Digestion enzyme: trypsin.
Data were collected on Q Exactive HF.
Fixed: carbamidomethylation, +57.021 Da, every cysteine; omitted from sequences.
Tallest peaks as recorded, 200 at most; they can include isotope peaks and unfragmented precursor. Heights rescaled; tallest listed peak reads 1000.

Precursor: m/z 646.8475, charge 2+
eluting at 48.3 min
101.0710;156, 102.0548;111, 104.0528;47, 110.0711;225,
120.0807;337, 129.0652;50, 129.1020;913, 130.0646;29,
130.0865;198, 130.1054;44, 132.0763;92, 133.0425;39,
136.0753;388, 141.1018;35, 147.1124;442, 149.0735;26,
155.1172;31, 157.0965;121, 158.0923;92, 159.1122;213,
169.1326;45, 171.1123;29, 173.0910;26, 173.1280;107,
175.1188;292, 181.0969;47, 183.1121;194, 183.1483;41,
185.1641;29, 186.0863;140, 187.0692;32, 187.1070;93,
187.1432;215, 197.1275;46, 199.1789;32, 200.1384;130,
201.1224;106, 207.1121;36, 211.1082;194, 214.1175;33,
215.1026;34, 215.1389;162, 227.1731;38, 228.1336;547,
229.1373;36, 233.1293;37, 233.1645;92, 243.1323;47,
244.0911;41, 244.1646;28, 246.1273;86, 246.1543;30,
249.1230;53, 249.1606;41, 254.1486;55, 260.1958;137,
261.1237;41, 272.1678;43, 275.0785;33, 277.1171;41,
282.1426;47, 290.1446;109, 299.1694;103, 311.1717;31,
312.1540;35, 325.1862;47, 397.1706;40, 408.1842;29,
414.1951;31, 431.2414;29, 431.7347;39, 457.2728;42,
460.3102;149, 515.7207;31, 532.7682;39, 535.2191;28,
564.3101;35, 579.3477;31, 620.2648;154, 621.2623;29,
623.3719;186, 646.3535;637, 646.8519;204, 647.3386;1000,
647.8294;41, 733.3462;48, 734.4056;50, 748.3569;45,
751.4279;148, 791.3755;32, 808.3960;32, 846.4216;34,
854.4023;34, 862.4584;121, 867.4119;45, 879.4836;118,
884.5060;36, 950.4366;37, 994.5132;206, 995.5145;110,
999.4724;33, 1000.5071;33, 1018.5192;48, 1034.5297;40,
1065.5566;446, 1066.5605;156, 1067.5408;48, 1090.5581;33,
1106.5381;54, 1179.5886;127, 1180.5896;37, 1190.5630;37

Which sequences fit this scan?
LNADQQYSLIK
P(correct): 99%
Next best: -

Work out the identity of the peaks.
101.0710 → Q immonium
129.1020 → y1-H2O
130.0865 → y1-NH3
130.1054 → y1-H2O+i
136.0753 → Y immonium
147.1124 → y1
200.1384 → a2
211.1082 → b2-NH3
228.1336 → b2
229.1373 → b2+i
260.1958 → y2
282.1426 → b3-NH3
299.1694 → b3
397.1706 → b4-NH3
414.1951 → b4
431.2414 → y7-H2O(2+)
431.7347 → y7-NH3(2+)
460.3102 → y4
623.3719 → y5
734.4056 → y6-NH3
751.4279 → y6
862.4584 → y7-NH3
879.4836 → y7
994.5132 → y8
995.5145 → y8+i
1065.5566 → y9
1066.5605 → y9+i
1179.5886 → y10
1180.5896 → y10+i

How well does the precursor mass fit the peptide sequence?
Computed m/z 646.8459, giving +2.5 ppm error.

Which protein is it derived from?
Lambda-crystallin (100116345, A0A7M7G2J4), residues 65 to 75.